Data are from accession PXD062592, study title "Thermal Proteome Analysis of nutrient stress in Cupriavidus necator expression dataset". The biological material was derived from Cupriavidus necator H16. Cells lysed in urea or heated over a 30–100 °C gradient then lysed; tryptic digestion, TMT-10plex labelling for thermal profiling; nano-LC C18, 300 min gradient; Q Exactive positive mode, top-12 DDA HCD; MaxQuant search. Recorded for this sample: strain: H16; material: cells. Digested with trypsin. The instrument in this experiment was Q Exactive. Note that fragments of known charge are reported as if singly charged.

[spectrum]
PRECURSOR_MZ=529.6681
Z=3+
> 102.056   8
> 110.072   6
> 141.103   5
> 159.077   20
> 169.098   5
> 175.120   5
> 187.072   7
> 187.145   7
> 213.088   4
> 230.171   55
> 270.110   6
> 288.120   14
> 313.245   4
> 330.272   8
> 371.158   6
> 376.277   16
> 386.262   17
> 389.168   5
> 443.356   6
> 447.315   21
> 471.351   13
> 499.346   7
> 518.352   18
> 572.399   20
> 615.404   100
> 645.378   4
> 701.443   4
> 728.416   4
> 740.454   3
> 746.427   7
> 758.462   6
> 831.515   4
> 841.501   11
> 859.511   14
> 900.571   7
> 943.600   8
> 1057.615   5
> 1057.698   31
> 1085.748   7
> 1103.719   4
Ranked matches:
1. TGETIK(+229.16)IPAAK(+229.16), almost certain, 99%
Mods: a TMT 6/10/11-plex tag on K6 and a TMT 6/10/11-plex tag on K11
Formula: C66[13C]8H129N15[15N]2O20
Mass error: +1.0 ppm
Matched intensity: 73%
Cleavages seen: 9 of 10
Protein's organism: Cupriavidus necator
Residues whose order the peaks leave open: T1-G2
Labelled peaks: {"immonium E": 102.056, "PA-CO internal": 141.103, "b2": 159.077, "PA internal": 169.098, "GE internal": 187.072, "intact tag": 230.171, "b3-H2O": 270.110, "b3": 288.120, "b4-H2O": 371.158, "y1": 376.277, "b4": 389.168, "IK(+229.16)-CO internal": 443.356, "y2": 447.315, "IK(+229.16) internal": 471.351, "y3": 518.352, "TIK(+229.16) internal": 572.399, "y4": 615.404, "ETIK(+229.16) internal": 701.443, "a6": 831.515, "b6-H2O": 841.501, "b6": 859.511, "y6": 1085.748}